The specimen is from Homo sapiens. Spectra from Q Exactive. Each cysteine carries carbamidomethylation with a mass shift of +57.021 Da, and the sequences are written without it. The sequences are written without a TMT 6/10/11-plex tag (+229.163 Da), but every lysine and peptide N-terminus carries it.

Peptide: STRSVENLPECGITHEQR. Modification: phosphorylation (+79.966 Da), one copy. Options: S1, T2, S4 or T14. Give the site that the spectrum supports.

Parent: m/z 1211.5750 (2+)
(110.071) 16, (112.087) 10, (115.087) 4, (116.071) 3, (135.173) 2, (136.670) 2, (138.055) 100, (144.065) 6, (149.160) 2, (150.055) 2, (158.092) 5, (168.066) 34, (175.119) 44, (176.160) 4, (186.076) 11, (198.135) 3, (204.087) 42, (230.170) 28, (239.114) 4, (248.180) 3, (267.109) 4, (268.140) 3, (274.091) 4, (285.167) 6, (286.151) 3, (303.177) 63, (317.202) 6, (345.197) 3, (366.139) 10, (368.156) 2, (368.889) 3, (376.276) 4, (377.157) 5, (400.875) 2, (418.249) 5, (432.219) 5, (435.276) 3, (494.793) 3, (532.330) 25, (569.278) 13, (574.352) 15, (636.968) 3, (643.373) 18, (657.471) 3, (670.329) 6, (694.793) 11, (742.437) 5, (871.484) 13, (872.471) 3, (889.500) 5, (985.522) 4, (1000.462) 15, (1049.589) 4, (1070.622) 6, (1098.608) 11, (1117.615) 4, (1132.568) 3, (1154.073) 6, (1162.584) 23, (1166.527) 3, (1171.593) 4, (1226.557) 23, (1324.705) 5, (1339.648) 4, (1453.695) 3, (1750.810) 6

S4 bears the modification, and the peptide is STRS(ph)VENLPECGITHEQR. Agreement with b2 at 418.249 and b3 at 574.352 is found for S4 but not for T2. The signal assigned to b1 at 317.202, b2 at 418.249 and b3 at 574.352 is compatible with S4 and not with S1. Agreement with y5 at 670.329, y8 at 1000.462 and y10 at 1226.557 is found for S4 but not for T14.

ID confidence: almost certain, 98%
Fragment ions: [(110.071, "immonium H"), (112.087, "immonium R-NH3"), (158.092, "y1-NH3"), (175.119, "y1"), (230.170, "whole tag"), (239.114, "int. TH"), (267.109, "int. HE"), (285.167, "y2-H2O"), (286.151, "y2-NH3"), (303.177, "y2"), (317.202, "b1"), (368.156, "int. THE"), (418.249, "b2"), (432.219, "y3"), (569.278, "y4"), (574.352, "b3"), (643.373, "b4-H3PO4"), (670.329, "y5"), (742.437, "b5-H3PO4"), (871.484, "b6-H3PO4"), (985.522, "b7-H3PO4"), (1000.462, "y8"), (1098.608, "b8-H3PO4"), (1162.584, "precursor-H3PO4++"), (1226.557, "y10"), (1324.705, "b10-H3PO4"), (1339.648, "y11"), (1453.695, "y12"), (1750.810, "y15-H3PO4")]